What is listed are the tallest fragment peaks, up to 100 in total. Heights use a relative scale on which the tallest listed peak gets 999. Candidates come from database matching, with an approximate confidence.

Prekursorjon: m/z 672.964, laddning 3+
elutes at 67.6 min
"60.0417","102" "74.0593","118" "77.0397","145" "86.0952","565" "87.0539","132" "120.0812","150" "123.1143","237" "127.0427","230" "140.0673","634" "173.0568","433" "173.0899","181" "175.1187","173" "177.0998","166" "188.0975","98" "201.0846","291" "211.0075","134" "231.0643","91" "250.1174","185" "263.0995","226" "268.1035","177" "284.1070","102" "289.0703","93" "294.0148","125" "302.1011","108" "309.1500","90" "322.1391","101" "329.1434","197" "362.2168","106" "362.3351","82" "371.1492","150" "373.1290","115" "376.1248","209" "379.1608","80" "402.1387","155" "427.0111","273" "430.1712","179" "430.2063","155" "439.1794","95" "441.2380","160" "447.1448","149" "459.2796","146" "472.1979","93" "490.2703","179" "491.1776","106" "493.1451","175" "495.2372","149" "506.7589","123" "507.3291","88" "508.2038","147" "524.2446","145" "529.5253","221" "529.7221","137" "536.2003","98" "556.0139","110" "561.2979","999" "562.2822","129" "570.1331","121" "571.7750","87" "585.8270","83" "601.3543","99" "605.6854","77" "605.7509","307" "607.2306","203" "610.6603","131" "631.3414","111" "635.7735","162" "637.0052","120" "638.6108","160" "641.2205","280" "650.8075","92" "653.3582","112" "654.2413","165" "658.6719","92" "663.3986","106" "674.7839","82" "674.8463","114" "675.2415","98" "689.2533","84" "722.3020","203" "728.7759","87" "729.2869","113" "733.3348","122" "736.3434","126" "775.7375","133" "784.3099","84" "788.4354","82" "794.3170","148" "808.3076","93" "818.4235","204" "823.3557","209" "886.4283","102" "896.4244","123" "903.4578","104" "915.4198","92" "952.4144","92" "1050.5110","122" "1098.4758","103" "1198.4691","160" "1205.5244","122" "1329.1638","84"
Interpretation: GDEAYAGSESFDNLAESVR 0.99
Modified residues: none
Elemental formula: C84H125N23O35
Share of listed intensity explained: 23%
Backbone bonds with an ion: 11 of 18
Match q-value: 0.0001
Protein: Tryptophanase (tnaA, I3R0J3)
Precursor neutral mass: 2015.870 Da
Stretches of unproven order: G1-D2, G7-S10, N13-L14, E16-V18
Annotated peaks: 86.0952 imm(L/I), 120.0812 imm(F), 173.0568 b2, 175.1187 y1, 302.1011 b3, 373.1290 b4, 379.1608 internal YAGS, 490.2703 y4, 508.2038 a5, 536.2003 b5, 561.2979 y5, 607.2306 b6, 788.4354 y7, 886.4283 y8-NH3, 903.4578 y8, 1050.5110 y9

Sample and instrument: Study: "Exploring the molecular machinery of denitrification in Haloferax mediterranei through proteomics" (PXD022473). Material from Haloferax mediterranei ATCC 33500 was analysed. Sample details: strain: R-4 (ATCC 33500); material: membrane fraction (detergent micelles); genotype: wild type; treatment: anaerobic with 50 mM nitrate (denitrifying); time: 6 days anaerobic incubation; medium: 20% salt water with 0.5% yeast extract; extract: Triton X-100 solubilised membrane proteins; method: reversed-phase peptide LC, positive ESI QTOF, Auto MS/MS. The digestion used trypsin. MS/MS fragmentation: CID.